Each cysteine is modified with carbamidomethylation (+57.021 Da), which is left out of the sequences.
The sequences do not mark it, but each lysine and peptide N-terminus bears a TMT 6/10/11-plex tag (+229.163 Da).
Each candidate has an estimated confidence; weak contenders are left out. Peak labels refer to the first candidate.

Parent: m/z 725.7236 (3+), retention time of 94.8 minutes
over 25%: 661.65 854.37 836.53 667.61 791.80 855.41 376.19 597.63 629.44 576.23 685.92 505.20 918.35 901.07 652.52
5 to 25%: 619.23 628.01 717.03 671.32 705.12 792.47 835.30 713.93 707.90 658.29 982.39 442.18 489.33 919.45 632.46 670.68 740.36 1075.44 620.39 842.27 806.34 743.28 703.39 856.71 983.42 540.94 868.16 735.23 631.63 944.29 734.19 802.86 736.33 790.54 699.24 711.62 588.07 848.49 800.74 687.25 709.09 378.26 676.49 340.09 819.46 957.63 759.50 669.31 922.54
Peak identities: 619.23: y5+; 734.19: y6+ +D; 835.30: y7+ +T; 982.39: y8+ +F; 759.50: y13++; 658.29: b4+; 378.26: b5++ +P; 854.37: b6+ +V; 540.94: b8++ +PE; 597.63: b9++ +L; 670.68: b10++ +F; 957.63: b15++; 505.20: y4-NH3+; 661.65: y11++ or b10-H2O++; 620.39: y5+ isotope; 855.41: b6+ isotope; 983.42: y8+ isotope
Best candidate: EEGLPVPELFTDPLFSR - 90%
Chemical formula: C98[13C]4H156N21[15N]O30
Calculated mass: 2174.1462 Da
Error: +1.3 ppm
Intensity explained: 34%
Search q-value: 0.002
Protein: Peroxisomal carnitine O-octanoyltransferase (CROT, A0A4X1SR35)
Order not fixed by the main ion series: E1-L4, P7-E8, P13-F15, S16-R17

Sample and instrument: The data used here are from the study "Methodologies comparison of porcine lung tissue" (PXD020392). Taxon: Sus scrofa domesticus. Recorded for this sample: material: lung tissue; tmt mix: control and hydrogen sulfide inhalation lung samples; fraction: fraction 4. Cleavage enzyme: trypsin. Precursors were fragmented using CID; instrument: Orbitrap Fusion Lumos. Fragment m/z values are accurate only to about 0.5.